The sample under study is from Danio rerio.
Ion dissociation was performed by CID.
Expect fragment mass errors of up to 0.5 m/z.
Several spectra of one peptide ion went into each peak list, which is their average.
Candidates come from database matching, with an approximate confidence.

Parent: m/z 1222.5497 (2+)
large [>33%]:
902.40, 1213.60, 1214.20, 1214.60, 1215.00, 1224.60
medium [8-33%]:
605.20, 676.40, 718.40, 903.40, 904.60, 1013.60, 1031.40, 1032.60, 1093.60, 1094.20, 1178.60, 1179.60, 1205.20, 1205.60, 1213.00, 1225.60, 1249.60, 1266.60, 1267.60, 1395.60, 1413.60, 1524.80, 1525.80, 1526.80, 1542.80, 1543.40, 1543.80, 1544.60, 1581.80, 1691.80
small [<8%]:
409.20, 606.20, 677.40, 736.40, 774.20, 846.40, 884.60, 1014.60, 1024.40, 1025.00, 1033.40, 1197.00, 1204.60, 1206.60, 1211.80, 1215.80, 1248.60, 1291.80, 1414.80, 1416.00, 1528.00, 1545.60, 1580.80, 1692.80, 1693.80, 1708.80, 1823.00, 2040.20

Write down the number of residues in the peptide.
Residue count: 20.

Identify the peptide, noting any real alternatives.
EEHLNIQC[+57.0215]EIFEPEAAEEEK, 99%

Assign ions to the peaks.
676.40: y6 | 902.40: y8 +PE | 1031.40: y9 +E | 1178.60: y10 +F | 1291.80: y11 +I | 1580.80: y13 +C[+57.0215]E | 1708.80: y14 +Q | 1025.00: y17^2 +LNI | 1093.60: y18^2 +H | 736.40: b6 | 1024.40: b8 +QC[+57.0215] | 1266.60: b10 +EI | 1413.60: b11 +F | 1542.80: b12 +E | 884.60: y8-18 | 1013.60: y9-18 | 1691.80: y14-17 | 718.40: b6-18 | 1248.60: b10-18 | 1249.60: b10-17 | 1395.60: b11-18 | 1524.80: b12-18 | 1525.80: b12-17 | 1823.00: b15-17 | 605.20: y5 or b5-18 | 1213.60: precursor-18^2 | 677.40: y6 M+1 | 903.40: y8 M+1 | 1014.60: y9-18 M+1 | 1526.80: b12-17 M+1 | 1692.80: y14-17 M+1

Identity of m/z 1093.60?
The peak at m/z 1093.60 is y18^2: the last 18 residues (HLNIQCEIFEPEAAEEEK), charge 2+.

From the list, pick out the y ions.
y6, y8, y9, y10, y11, y13, y14, y17 and y18.

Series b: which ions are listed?
b6, b8, b10, b11 and b12.